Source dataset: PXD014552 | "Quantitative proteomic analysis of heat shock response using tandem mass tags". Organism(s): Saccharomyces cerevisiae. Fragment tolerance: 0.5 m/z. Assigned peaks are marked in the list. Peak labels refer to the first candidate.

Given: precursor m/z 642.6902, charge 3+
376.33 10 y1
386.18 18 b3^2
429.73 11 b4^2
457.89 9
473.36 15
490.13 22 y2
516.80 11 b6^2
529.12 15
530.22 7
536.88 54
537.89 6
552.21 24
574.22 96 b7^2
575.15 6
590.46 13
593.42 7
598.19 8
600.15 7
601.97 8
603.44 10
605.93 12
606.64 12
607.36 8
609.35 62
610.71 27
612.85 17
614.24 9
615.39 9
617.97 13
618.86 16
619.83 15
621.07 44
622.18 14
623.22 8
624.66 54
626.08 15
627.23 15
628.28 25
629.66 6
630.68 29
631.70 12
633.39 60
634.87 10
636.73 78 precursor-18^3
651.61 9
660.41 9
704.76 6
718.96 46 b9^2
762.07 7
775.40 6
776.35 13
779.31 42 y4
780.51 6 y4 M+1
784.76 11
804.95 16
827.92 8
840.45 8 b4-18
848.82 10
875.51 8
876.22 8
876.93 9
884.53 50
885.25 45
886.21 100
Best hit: [TMT6plex]-K[TMT6plex]LASSSDC[Carbamidomethyl]ENK[TMT6plex]
Conf.: almost certain, 99%
Alternative assignments: nothing close
Modified residues: a TMT 6/10/11-plex tag on the N-terminus, a TMT 6/10/11-plex tag on K1, carbamidomethylation on C8 and a TMT 6/10/11-plex tag on K11 | Chemical formula: C72[13C]12H143N18[15N]3O27S | Share of listed intensity explained: 26% | Cleavages seen: 6 of 10 | Source protein: Telomere length regulator protein RIF1 (RIF1, P29539) | Protein positions: 64-74 | Taxon: Saccharomyces cerevisiae | Stretches of unproven order: K1-A3, C8-E9